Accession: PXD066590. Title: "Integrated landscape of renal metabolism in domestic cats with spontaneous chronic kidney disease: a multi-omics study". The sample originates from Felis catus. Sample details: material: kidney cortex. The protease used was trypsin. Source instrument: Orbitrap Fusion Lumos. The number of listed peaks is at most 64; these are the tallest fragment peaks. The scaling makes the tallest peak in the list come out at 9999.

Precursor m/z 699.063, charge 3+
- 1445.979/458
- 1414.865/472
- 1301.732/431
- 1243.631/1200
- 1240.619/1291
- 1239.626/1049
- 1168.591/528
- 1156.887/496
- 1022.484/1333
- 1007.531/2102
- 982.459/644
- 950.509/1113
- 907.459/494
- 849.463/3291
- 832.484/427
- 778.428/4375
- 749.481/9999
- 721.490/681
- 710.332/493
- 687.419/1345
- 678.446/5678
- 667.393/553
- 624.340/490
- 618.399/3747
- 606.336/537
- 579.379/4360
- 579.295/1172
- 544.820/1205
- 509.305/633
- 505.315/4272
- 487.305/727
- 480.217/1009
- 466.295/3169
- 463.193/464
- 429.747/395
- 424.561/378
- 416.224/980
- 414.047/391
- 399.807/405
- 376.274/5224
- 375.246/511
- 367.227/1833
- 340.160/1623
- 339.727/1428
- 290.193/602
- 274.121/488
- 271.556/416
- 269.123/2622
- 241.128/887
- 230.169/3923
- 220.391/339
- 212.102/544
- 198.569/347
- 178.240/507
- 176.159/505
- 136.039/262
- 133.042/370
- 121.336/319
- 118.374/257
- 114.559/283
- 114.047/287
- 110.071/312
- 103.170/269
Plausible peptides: {"[TMT6plex]-HVLVAPGNAGTAC[Carbamidomethyl]LEK[TMT6plex]": "99%"}
Modifications: a TMT 6/10/11-plex tag on the N-terminus, carbamidomethylation on C13 and a TMT 6/10/11-plex tag on K16
Intensity explained: 74%
From protein: Trifunctional purine biosynthetic protein adenosine-3 (GART, A0ABI7YY15)
Protein's organism: Felis catus
Residues whose order the peaks leave open: P6-N8
Ions assigned: 110.07 is imm. H, 133.04 is imm. C(cam), 230.17 is tag ion, 269.12 is int PGN, 274.12 is int C[Carbamidomethyl]L, 290.19 is b3^2, 339.73 is b4^2, 340.16 is int APGN, 367.23 is b1, 375.25 is b5^2, 376.27 is y1, 466.30 is b2, 487.31 is y2-H2O, 505.32 is y2, 509.31 is b8^2, 544.82 is b9^2, 579.38 is b3, 618.40 is y3, 678.45 is b4, 721.49 is a5, 749.48 is b5, 778.43 is y4, 849.46 is y5, 950.51 is y6, 1007.53 is y7